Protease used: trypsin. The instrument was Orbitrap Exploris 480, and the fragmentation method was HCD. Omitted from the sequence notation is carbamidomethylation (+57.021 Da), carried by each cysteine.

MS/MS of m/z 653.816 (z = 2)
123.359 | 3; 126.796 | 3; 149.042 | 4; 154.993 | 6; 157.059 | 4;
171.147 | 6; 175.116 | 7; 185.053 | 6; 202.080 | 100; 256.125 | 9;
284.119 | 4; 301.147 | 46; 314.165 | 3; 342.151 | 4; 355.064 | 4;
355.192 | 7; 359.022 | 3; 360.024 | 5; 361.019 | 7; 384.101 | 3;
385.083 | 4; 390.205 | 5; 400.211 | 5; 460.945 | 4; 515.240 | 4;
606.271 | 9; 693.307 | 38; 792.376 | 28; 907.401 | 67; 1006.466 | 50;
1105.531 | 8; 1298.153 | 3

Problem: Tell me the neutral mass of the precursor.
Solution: By the relation M = (m/z − 1.00728) × 2, M is 1305.617 Da.

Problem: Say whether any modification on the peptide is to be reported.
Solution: None to report.

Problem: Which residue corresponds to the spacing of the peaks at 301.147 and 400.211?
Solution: The residue mass of valine (V) is 99.068, which matches the gap of 99.064.

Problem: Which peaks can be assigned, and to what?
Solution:
y1 +R	175.116
y3 +TN	390.205
y5 +SE	606.271
y6 +S	693.307
y7 +V	792.376
y8 +D	907.401
y9 +V	1006.466
y10 +V	1105.531
b2 +SN	202.080
b3 +V	301.147
b4 +V	400.211
b5 +D	515.240
b2-NH3	185.053
b3-NH3	284.119
int. VVD	314.165

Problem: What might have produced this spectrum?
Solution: {"SNVVDVSSETNR": "99%"}

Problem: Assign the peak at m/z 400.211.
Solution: m/z 400.211 represents b4, namely the first 4 residues (SNVV), charge 1+.